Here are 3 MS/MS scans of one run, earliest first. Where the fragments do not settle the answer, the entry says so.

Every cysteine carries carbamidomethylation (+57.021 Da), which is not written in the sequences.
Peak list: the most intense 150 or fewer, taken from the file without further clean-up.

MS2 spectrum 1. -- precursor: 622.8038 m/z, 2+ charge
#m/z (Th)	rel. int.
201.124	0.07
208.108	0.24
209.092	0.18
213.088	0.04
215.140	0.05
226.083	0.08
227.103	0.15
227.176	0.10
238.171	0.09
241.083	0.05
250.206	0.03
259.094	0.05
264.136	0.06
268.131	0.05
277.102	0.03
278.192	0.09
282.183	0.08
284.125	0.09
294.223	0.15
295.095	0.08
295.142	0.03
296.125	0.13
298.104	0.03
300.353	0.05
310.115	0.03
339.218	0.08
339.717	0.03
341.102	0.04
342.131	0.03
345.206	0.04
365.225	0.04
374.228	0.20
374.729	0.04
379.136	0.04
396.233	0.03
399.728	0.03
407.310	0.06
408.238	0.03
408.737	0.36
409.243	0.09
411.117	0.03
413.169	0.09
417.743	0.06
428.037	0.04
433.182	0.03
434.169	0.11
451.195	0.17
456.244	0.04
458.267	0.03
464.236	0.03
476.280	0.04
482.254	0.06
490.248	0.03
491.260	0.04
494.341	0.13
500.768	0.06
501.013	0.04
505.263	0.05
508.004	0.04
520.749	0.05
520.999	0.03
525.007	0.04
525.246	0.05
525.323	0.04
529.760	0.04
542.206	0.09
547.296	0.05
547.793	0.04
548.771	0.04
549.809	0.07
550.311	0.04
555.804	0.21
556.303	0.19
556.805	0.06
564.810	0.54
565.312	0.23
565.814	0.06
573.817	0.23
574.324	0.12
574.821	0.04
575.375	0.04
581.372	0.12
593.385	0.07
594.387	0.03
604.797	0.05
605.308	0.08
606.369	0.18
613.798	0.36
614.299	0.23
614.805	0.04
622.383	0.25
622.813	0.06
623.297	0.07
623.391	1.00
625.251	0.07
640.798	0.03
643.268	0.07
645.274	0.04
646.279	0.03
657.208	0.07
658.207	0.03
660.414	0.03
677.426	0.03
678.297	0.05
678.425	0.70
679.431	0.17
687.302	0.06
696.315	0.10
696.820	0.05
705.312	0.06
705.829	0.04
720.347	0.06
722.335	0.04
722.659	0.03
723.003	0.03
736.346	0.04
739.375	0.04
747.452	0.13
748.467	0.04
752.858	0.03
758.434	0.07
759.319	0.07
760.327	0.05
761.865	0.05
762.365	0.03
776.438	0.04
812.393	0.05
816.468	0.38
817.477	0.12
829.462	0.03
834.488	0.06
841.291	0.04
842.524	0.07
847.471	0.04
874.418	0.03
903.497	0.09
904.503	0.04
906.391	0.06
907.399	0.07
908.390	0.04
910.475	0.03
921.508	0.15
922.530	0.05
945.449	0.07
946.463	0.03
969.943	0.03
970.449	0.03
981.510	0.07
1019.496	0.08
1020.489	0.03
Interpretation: QPSSS(ph)PSSIIR(+6)
Confidence in the match: 99%
Fragment ions: b2-H2O (208.108) | b2-NH3 (209.092) | y5-H2O^2 (282.183) | y2 (294.223) | b3-H2O (295.142) | b3-NH3 (296.125) | y7-H3PO4^2 (374.228) | y7-H3PO4^2 13C (374.729) | y3 (407.310) | y8-H3PO4^2 (417.743) | y4 (494.341) | prec-H3PO4^2 (573.817) | prec-H3PO4^2 13C (574.324) | prec-H3PO4^2 13C2 (574.821) | y5 (581.372) | prec-H2O^2 (613.798) | prec-H2O^2 13C (614.299) | prec-H2O^2 13C2 (614.805) | y6-H2O (660.414) | y6 (678.425) | y6 13C (679.431) | y7-H3PO4 (747.452) | y8-H3PO4 (834.488) | y9-H3PO4 (921.508) | y9 (1019.496)

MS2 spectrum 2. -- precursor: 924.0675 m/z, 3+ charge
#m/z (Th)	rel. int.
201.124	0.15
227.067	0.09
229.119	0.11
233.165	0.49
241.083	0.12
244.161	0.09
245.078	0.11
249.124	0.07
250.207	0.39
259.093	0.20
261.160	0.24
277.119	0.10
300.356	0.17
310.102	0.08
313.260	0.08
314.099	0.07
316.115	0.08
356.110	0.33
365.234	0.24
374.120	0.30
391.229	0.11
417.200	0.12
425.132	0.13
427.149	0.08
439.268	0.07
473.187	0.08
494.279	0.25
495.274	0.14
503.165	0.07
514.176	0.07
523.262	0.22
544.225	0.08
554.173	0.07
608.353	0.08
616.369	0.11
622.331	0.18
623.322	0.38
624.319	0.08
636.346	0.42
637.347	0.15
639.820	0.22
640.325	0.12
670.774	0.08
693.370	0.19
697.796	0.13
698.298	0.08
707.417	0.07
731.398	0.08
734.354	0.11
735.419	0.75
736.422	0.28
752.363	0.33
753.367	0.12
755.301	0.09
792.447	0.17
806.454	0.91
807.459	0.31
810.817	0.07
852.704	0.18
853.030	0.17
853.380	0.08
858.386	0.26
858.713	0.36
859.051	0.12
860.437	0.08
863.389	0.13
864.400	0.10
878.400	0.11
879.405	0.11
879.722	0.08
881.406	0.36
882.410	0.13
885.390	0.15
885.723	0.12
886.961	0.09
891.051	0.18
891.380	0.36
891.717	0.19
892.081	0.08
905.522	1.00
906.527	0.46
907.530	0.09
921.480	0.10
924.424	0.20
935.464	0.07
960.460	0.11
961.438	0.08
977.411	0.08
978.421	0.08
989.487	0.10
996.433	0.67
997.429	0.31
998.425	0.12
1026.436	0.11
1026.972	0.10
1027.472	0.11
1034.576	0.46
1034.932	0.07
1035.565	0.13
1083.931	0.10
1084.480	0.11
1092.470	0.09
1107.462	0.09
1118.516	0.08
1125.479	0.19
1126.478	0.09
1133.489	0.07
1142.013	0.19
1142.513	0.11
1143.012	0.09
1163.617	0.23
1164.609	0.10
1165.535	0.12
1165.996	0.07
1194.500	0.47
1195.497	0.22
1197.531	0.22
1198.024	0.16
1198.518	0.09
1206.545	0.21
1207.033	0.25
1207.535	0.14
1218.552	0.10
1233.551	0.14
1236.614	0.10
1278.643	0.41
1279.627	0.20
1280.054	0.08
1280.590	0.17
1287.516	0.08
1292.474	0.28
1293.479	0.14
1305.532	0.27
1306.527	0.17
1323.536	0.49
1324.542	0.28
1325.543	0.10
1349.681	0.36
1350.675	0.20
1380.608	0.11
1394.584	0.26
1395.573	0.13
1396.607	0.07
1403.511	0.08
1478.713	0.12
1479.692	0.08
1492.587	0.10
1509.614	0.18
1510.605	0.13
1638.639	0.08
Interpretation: EEENKSSSEGGDAGN(deam)DTRNTTSDLQK
Confidence in the match: 35%
Also possible: EEEN(deam)KSSSEGGDAGNDTRNTTSDLQK (15%)
Fragment ions (first sequence): b2-H2O (241.083) | b2 (259.093) | y11^2 (639.820) | y11^2 13C (640.325) | y14-H2O^2 (752.363) | a8 (863.389) | a8 13C (864.400) | b8 (891.380) | b22-H2O^2 (1125.479) | y10 (1163.617) | y11 (1278.643) | b15 (1492.587)

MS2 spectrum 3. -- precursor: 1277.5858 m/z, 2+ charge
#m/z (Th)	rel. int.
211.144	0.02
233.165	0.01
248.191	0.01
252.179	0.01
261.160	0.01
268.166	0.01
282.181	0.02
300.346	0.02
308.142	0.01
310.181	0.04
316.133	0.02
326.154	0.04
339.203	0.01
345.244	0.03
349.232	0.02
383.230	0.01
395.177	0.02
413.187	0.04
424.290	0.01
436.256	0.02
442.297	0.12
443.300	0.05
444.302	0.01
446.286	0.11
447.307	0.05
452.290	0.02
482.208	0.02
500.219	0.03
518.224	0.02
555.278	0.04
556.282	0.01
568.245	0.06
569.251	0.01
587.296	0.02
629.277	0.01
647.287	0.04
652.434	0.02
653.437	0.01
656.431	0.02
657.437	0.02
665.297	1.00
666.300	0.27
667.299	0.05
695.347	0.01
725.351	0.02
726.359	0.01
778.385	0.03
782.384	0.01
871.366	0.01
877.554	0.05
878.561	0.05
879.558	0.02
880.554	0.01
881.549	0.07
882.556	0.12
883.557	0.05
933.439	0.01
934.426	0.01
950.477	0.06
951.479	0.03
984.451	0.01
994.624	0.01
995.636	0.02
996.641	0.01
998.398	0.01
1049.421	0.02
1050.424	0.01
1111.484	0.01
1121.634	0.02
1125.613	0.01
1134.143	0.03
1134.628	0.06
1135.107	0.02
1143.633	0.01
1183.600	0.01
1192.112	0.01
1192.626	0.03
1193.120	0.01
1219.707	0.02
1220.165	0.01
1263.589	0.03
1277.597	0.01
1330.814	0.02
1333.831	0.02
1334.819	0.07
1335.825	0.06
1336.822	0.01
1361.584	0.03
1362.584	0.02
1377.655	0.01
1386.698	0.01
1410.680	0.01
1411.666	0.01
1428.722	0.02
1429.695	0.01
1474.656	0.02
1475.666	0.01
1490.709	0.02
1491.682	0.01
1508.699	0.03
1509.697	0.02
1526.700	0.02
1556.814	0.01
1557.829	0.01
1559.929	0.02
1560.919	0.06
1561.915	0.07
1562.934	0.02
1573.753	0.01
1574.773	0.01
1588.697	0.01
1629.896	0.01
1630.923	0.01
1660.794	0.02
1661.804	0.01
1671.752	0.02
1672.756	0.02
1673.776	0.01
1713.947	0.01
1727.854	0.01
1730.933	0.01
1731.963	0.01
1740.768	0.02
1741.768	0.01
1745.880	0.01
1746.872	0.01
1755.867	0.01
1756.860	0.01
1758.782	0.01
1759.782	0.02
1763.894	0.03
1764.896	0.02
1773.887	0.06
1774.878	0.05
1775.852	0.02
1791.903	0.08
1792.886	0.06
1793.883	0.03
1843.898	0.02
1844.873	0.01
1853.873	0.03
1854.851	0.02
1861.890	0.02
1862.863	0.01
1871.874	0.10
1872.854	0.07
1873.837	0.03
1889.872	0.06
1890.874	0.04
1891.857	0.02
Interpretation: LSYPPHSVS(ph)PTDINTSLPPMSSF
Confidence in the match: 80%
Also possible: LSYPPHS(ph)VSPTDINTSLPPMSSF (10%)
Localization is not certain.
Fragment ions (first sequence): LP internal (211.144) | PMS internal (316.133) | PPM internal (326.154) | PPMS internal (413.187) | PPMSS internal (500.219) | y5 (568.245) | y5 13C (569.251) | y6-H2O (647.287) | y6 (665.297) | y6 13C (666.300) | y6 13C2 (667.299) | b6 (695.347) | y7 (778.385) | b7 (782.384) | b9-H3PO4 (950.477) | b9-H3PO4 13C (951.479) | b12-H3PO4 (1263.589) | b12 (1361.584) | b12 13C (1362.584) | b13 (1474.656) | b13 13C (1475.666) | b14-H3PO4 (1490.709) | b14 (1588.697) | b15-H2O (1671.752) | b15-NH3 (1672.756) | b16-H2O (1758.782) | b16-H2O 13C (1759.782) | b17-H3PO4 (1791.903) | b17-H2O (1871.874) | b17-NH3 (1872.854) | b17 (1889.872) | b17 13C (1890.874)

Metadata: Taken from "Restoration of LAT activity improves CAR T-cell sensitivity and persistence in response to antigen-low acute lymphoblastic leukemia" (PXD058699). organism=Homo sapiens. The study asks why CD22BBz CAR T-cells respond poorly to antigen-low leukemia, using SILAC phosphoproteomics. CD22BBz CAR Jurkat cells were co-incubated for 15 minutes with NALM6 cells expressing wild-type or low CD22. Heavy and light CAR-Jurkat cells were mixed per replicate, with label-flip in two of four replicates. Conditions of this sample: strain: Jurkat (CD22BBz CAR clone) co-incubated with NALM6; material: cells; time: 15 min co-incubation; extract: phosphopeptides (TiO2 and Fe-NTA enrichment); fraction: high pH fraction 6. The sample was digested using trypsin. Data were collected with HCD fragmentation on Q Exactive HF-X.